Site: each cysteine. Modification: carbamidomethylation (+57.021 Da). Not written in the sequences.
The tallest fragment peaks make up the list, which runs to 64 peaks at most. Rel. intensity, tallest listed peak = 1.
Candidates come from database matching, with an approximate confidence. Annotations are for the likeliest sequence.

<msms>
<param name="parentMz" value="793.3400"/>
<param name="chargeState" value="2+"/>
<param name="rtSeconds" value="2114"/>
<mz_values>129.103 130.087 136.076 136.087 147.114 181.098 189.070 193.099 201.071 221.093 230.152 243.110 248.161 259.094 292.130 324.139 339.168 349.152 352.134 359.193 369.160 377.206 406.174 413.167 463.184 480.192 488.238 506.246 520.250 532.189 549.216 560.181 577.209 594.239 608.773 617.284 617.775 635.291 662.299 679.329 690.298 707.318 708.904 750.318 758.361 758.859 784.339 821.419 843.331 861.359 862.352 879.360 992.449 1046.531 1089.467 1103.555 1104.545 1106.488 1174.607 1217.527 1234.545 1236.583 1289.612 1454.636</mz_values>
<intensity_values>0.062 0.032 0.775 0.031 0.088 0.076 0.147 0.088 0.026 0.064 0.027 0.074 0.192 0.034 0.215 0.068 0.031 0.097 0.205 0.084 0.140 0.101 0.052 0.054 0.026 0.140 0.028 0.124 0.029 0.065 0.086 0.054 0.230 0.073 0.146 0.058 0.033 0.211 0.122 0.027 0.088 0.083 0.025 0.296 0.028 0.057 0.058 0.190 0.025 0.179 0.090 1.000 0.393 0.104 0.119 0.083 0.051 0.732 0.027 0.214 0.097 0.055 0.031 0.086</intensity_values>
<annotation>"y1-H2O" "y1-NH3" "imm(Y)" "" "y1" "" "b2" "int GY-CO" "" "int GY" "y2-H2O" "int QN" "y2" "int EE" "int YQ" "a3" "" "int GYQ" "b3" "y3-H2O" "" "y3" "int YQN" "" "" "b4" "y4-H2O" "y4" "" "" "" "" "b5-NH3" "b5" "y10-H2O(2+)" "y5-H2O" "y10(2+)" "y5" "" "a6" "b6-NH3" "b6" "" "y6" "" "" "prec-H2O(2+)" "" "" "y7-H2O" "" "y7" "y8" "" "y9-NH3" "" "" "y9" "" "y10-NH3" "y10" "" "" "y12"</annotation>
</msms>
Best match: MGYQNIEDEEETK
Assignment confidence: confident, 99%
Runners-up: none
Modified residues: none
Formula: C65H100N16O28S
Theoretical neutral mass: 1584.6614 Da
Precursor mass error: +2.6 ppm
Explained intensity: 82%
Bond coverage: 12 of 12
Precursor neutral mass: 1584.665 Da

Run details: The material is from Homo sapiens. The technique used to fragment the peptides was HCD.